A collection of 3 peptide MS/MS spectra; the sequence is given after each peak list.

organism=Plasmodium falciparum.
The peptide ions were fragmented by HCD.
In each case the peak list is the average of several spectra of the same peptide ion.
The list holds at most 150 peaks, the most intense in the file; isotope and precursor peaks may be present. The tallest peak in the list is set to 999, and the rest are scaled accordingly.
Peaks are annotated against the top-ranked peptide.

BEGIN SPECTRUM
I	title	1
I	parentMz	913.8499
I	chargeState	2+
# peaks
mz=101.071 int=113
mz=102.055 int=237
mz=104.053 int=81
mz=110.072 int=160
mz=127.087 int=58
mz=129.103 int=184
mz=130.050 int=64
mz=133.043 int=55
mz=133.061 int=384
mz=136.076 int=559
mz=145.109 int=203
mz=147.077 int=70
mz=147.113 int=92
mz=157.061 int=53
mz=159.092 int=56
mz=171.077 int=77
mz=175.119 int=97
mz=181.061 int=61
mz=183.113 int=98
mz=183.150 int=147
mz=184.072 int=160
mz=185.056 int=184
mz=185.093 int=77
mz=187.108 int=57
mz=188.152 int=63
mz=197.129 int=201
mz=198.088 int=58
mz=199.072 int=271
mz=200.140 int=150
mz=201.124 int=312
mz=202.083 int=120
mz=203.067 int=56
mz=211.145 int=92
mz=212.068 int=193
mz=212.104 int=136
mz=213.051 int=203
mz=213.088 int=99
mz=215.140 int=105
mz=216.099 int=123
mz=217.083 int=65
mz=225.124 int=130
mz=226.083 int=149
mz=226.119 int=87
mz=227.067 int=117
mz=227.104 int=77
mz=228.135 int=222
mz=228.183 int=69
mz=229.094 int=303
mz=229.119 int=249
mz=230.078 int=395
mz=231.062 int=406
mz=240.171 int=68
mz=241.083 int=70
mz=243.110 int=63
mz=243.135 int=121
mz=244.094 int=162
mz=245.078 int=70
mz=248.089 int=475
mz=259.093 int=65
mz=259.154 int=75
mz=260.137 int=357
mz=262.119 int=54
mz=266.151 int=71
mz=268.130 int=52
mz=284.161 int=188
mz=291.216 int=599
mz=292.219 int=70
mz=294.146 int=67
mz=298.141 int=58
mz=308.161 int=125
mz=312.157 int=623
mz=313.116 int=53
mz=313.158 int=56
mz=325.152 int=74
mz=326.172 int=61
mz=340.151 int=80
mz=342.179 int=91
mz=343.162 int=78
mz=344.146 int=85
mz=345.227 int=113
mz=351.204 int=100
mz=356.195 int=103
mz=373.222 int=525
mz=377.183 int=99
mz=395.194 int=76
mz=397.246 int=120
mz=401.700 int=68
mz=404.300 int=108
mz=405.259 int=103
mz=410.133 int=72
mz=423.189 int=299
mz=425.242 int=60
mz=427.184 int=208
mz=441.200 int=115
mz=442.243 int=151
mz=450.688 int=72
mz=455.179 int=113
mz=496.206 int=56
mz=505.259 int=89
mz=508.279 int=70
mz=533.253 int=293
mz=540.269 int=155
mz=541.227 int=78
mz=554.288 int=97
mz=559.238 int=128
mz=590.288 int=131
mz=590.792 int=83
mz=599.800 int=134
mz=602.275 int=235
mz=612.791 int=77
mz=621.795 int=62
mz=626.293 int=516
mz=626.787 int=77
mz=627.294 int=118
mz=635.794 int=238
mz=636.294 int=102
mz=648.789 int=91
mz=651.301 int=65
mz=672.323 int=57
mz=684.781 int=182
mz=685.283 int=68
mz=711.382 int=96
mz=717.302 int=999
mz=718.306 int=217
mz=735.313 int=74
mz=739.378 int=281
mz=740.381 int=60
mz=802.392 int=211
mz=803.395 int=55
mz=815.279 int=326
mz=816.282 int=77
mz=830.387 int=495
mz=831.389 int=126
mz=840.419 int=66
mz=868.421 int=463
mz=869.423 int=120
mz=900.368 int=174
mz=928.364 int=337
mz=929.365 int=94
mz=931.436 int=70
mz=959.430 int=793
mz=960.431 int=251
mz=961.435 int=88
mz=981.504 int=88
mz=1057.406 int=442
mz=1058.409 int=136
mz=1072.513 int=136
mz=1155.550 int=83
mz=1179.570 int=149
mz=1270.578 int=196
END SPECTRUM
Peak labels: 102.055 imm E; 133.043 imm C(cam); 133.061 y1; 145.109 intact tag; 230.078 y2-H2O; 231.062 y2-NH3; 248.089 y2; 260.137 b1; 343.162 y3-H2O; 344.146 y3-NH3; 345.227 a2; 373.222 b2; 410.133 LT(+79.97)D internal; 505.259 a3; 533.253 b3; 559.238 y5-H3PO4; 602.275 b4-H3PO4; 672.323 y6-H3PO4; 717.302 b5-H3PO4; 718.306 b5-H3PO4 iso1; 815.279 b5; 816.282 b5 iso1; 830.387 b6-H3PO4; 831.389 b6-H3PO4 iso1; 900.368 a6; 928.364 b6; 929.365 b6 iso1; 959.430 b7-H3PO4; 960.431 b7-H3PO4 iso1; 961.435 b7-H3PO4 iso2; 1057.406 b7; 1058.409 b7 iso1; 1072.513 b8-H3PO4
Best hit: (+144.10)-DIC(+57.02)S(+79.97)DIELT(+79.97)DIDN - 99%
Modifications: an iTRAQ 4-plex tag on the N-terminus, carbamidomethylation on C3, phosphorylation on S4 and phosphorylation on T9 | Elemental formula: C65[13C]3H113N16[15N]O35P2S | Calculated monoisotopic mass: 1825.6852 Da | Explained intensity: 37%

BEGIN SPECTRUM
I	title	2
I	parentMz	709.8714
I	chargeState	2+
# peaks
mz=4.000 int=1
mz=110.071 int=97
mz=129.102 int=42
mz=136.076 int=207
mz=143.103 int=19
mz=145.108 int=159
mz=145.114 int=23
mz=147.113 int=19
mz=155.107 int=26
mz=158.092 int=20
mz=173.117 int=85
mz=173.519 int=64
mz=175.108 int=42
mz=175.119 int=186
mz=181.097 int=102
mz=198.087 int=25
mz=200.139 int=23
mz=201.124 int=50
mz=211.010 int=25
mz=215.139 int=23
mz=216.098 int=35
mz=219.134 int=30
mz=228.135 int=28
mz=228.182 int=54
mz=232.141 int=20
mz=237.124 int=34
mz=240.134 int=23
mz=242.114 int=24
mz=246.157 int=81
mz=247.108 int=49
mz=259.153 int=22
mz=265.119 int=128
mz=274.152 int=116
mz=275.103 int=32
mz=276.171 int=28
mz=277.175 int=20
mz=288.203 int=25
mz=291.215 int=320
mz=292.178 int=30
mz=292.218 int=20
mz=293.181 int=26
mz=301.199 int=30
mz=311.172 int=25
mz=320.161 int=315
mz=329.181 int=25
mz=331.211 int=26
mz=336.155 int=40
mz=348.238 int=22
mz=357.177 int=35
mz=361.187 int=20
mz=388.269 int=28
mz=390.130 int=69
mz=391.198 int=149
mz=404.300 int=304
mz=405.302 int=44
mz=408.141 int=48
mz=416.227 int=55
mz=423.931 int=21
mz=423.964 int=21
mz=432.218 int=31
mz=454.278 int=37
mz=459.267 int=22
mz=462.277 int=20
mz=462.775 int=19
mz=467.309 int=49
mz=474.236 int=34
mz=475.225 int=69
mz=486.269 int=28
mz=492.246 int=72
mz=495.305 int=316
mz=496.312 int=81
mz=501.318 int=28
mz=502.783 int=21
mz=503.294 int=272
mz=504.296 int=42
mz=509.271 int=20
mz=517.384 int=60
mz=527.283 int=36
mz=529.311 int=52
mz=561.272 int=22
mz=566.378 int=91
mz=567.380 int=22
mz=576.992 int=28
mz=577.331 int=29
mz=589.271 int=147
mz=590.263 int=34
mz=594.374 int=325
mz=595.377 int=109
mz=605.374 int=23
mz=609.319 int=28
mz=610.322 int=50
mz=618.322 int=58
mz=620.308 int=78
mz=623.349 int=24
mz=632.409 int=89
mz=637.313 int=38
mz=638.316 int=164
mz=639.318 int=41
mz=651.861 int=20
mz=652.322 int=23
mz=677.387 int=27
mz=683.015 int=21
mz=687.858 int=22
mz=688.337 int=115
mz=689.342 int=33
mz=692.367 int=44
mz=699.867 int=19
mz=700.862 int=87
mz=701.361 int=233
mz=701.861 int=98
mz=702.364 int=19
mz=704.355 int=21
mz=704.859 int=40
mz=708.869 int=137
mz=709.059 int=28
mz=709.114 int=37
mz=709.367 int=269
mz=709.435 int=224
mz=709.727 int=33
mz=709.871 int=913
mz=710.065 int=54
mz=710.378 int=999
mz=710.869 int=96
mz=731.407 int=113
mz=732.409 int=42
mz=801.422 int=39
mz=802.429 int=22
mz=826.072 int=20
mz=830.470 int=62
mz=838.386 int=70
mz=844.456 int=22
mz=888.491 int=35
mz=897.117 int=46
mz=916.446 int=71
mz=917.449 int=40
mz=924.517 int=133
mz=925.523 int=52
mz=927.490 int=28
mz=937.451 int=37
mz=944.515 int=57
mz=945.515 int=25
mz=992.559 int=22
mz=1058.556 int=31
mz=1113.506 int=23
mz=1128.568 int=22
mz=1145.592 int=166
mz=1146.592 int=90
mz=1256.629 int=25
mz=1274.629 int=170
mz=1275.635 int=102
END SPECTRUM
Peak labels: 145.108 intact tag; 158.092 y1-NH3; 175.119 y1; 246.157 a1; 274.152 b1; 288.203 y2; 311.172 NTI-H2O internal; 329.181 NTI internal; 361.187 b2; 475.225 b3; 486.269 y4-NH3; 503.294 y4; 504.296 y4 iso1; 561.272 a4; 589.271 b4; 618.322 y5; 688.337 b5; 689.342 b5 iso1; 700.862 precursor-H2O(2+); 701.361 precursor-NH3(2+); 701.861 precursor-NH3(2+) iso1; 702.364 precursor-NH3(2+) iso2; 709.871 precursor(2+); 710.378 precursor(2+) iso1; 710.869 precursor(2+) iso2; 731.407 y6; 732.409 y6 iso1; 801.422 b6; 802.429 b6 iso1; 830.470 y7; 916.446 b7; 917.449 b7 iso1; 927.490 y8-NH3; 944.515 y8; 945.515 y8 iso1; 1058.556 y9; 1128.568 y10-NH3; 1145.592 y10; 1146.592 y10 iso1
Best hit: (+144.10)-ESNNVIDNTIR - 99%
Modifications: an iTRAQ 4-plex tag on the N-terminus | Elemental formula: C55[13C]3H99N18[15N]O22 | Calculated monoisotopic mass: 1417.7283 Da | Explained intensity: 41%

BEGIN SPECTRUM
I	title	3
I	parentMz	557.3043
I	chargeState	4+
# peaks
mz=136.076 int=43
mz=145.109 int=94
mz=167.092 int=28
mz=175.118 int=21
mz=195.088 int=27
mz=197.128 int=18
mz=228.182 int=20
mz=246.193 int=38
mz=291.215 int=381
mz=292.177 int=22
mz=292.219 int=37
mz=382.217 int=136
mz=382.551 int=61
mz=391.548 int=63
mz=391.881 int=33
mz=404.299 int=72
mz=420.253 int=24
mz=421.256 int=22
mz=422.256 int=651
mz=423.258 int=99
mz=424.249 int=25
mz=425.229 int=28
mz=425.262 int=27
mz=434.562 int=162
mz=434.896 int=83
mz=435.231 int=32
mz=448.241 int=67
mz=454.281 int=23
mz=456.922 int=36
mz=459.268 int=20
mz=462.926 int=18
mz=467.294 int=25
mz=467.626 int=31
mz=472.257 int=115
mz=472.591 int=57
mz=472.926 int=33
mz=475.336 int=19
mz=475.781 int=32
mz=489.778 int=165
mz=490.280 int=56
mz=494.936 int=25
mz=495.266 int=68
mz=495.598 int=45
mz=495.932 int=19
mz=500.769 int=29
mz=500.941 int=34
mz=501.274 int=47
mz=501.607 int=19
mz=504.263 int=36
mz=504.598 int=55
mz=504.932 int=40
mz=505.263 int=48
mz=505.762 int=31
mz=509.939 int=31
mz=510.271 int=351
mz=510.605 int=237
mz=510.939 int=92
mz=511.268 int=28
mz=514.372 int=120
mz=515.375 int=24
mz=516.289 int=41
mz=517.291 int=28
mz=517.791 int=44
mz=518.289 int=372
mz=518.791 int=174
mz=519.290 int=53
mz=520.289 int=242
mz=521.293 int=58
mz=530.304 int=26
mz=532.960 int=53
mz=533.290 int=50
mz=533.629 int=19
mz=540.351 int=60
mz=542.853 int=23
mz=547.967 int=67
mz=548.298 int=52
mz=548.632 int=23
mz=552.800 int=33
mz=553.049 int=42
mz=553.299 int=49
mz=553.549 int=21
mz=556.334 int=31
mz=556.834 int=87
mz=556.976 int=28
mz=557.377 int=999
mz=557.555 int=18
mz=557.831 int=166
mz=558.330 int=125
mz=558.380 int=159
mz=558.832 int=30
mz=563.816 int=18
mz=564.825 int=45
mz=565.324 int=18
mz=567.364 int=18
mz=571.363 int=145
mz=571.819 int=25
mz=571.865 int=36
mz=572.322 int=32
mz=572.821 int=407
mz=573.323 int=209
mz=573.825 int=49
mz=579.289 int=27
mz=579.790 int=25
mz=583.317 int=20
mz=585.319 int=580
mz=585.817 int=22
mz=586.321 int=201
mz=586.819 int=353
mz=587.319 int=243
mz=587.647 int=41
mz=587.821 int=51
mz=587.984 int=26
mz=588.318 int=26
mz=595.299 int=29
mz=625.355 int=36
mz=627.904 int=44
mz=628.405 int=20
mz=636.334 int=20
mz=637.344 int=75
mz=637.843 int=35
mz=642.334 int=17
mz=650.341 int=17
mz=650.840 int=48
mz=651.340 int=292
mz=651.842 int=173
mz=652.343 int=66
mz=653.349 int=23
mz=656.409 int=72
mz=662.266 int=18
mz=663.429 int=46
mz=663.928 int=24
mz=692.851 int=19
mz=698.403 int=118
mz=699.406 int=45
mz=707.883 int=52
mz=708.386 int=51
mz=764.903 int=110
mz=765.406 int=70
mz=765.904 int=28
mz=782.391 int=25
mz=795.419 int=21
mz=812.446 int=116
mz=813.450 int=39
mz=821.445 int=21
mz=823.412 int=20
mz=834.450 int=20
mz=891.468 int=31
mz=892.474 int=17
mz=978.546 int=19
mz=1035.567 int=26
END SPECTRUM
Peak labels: 136.076 imm Y; 145.109 intact tag; 167.092 GH-CO internal; 195.088 GH internal; 291.215 y1; 292.177 b1; 292.219 y1 iso1; 391.548 b8(3+); 391.881 b8(3+) iso1; 422.256 y2; 423.258 y2 iso1; 425.262 b5(2+); 434.562 b9(3+); 434.896 b9(3+) iso1; 435.231 b9(3+) iso2; 459.268 K(+144.10)GE internal; 472.257 b10(3+); 472.591 b10(3+) iso1; 472.926 b10(3+) iso2; 489.778 b6(2+); 490.280 b6(2+) iso1; 510.271 b11(3+); 510.605 b11(3+) iso1; 510.939 b11(3+) iso2; 511.268 b11(3+) iso3; 516.289 K(+144.10)GEG internal; 517.291 K(+144.10)GEG internal iso1; 518.289 b7(2+); 518.791 b7(2+) iso1; 519.290 b7(2+) iso2; 520.289 b3; 521.293 b3 iso1; 547.967 b12(3+); 548.298 b12(3+) iso1; 548.632 b12(3+) iso2; 552.800 precursor-H2O(4+); 553.049 precursor-NH3(4+); 553.299 precursor-NH3(4+) iso1; 553.549 precursor-NH3(4+) iso2; 558.330 IDK(+144.10)G internal; 585.319 y3; 586.321 y3 iso1; 586.819 b8(2+); 587.319 b8(2+) iso1; 587.821 b8(2+) iso2; 588.318 b8(2+) iso3; 642.334 b9-H2O(2+); 651.340 b9(2+); 651.842 b9(2+) iso1; 652.343 b9(2+) iso2; 698.403 y4; 699.406 y4 iso1; 707.883 b10(2+); 708.386 b10(2+) iso1; 764.903 b11(2+); 765.406 b11(2+) iso1; 765.904 b11(2+) iso2; 795.419 y5-NH3; 812.446 y5; 813.450 y5 iso1; 821.445 b12(2+); 978.546 b6; 1035.567 b7
Best hit: (+144.10)-FIDK(+144.10)GEGHELNLYMK(+144.10) - 99%
Modifications: an iTRAQ 4-plex tag on the N-terminus, an iTRAQ 4-plex tag on K4 and an iTRAQ 4-plex tag on K15 | Elemental formula: C93[13C]9H160N23[15N]3O27S | Calculated monoisotopic mass: 2225.1880 Da | Explained intensity: 59%